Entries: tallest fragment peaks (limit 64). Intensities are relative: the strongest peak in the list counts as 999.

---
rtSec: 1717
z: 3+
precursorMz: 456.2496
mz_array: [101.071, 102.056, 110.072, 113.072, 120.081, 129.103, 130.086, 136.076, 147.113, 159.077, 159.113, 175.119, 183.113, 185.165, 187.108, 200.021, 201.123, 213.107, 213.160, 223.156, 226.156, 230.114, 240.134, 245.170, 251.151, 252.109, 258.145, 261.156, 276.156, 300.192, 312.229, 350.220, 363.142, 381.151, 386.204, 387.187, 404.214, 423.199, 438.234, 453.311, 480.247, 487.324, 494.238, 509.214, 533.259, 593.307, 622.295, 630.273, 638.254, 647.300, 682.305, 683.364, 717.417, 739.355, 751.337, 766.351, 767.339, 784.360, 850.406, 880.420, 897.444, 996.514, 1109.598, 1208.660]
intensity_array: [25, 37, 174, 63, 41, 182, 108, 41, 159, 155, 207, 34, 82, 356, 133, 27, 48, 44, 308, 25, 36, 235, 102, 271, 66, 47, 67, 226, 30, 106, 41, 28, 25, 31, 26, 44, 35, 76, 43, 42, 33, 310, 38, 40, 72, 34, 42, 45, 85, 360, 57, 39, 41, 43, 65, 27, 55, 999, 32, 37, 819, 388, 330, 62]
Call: ASVLVLHNEQEK
Assignment confidence: 99%
Chemical formula: C59H99N17O20
Mass error: +1.3 ppm
Explained intensity: 73%
Bonds covered: 10 of 11
Order not shown by the fragments: A1-S2
Fragment assignments: 147.113 (y1), 276.156 (y2), 404.214 (y3), 533.259 (y4), 647.300 (y5), 784.360 (y6), 897.444 (y7), 996.514 (y8), 1109.598 (y9), 1208.660 (y10), 159.077 (b2), 258.145 (b3), 129.103 (y1-H2O), 130.086 (y1-NH3), 386.204 (y3-H2O), 387.187 (y3-NH3), 630.273 (y5-NH3), 766.351 (y6-H2O), 767.339 (y6-NH3), 880.420 (y7-NH3), 240.134 (b3-H2O), 159.113 (int. SV-CO), 185.165 (int. VL-CO), 187.108 (int. SV), 213.160 (int. VL), 223.156 (int. LH-CO), 251.151 (int. LH), 252.109 (int. HN), 300.192 (int. SVL), 312.229 (int. VLV), 350.220 (int. VLH), 363.142 (int. HNE-H2O), 381.151 (int. HNE), 494.238 (int. LHNE), 509.214 (int. HNEQ), 101.071 (immonium Q), 102.056 (immonium E), 110.072 (immonium H)

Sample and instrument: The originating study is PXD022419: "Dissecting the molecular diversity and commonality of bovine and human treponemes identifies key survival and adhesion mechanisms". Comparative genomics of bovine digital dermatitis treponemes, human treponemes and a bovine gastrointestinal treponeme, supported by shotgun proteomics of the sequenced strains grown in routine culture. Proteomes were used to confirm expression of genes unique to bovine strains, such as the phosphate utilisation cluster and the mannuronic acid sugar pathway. Sample details: organism: Treponema phagedenis; material: cell pellet. Proteins were proteolysed with trypsin. The mass spectrometer was Q Exactive.